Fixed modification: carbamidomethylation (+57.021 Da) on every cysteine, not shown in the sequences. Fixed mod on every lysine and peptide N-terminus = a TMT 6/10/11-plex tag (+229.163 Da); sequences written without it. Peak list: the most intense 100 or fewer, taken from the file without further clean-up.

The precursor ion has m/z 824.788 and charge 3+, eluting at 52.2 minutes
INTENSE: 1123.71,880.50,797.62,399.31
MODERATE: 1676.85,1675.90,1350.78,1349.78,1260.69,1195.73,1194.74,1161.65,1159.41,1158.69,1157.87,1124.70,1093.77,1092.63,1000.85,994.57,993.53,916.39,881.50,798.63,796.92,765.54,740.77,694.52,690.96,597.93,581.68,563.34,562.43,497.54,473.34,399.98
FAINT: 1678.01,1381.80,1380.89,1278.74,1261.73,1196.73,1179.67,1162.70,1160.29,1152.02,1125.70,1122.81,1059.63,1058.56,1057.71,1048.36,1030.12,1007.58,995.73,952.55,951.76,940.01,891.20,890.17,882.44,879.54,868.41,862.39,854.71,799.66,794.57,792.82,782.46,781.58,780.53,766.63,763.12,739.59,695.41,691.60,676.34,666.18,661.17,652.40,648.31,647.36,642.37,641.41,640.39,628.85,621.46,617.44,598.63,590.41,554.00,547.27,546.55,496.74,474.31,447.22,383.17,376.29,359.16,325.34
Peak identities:
* 376.29 = y1
* 473.34 = y2
* 797.62 = y5
* 1123.71 = y8
* 562.43 = y8++
* 1194.74 = y9
* 597.93 = y9++
* 647.36 = y10++
* 1380.89 = y11
* 690.96 = y11++
* 740.77 = y12++
* 796.92 = y13++
* 854.71 = y14++
* 890.17 = y15++
* 1057.71 = y18++
* 547.27 = b3
* 694.52 = b4
* 765.54 = b5
* 880.50 = b6
* 993.53 = b7
* 497.54 = b7++
* 1092.63 = b8
* 1179.67 = b9
* 590.41 = b9++
* 1278.74 = b10
* 1349.78 = b11
* 1675.90 = b14
* 1000.85 = b17++
* 780.53 = y5-NH3
* 1161.65 = b9-H2O
* 1260.69 = b10-H2O
* 399.31 = y5++ or y9+++
* 474.31 = y2 M+1
* 695.41 = b4 M+1
* 766.63 = b5 M+1
* 798.63 = y5 M+1
* 881.50 = b6 M+1
* 994.57 = b7 M+1
* 1124.70 = y8 M+1
* 1162.70 = b9-H2O M+1
* 1195.73 = y9 M+1
* 1261.73 = b10-H2O M+1
* 1350.78 = b11 M+1
* 1676.85 = b14 M+1
Sequence: ETSFADIVSVAPNDPARPK [almost certain]
Formula: C104[13C]8H180N26[15N]2O34 | Calculated mass: 2471.3426 Da | Bond coverage: 13 of 18 | Neutral mass: 2471.342 Da

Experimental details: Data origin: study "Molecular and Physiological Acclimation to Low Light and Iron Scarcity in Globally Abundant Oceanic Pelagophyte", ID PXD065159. Material from Pelagomonas calceolata was analysed. Recorded for this sample: strain: CCMP1756; material: cells; medium: Aquil synthetic seawater; mixed conditions: iron replete, deplete and resupply at high and low light, day and night, plus pooled reference; fraction: 9. Proteins were digested with trypsin. Run on LTQ Orbitrap Velos, fragmented with CID. MS2 resolution: low (0.5 m/z tolerance).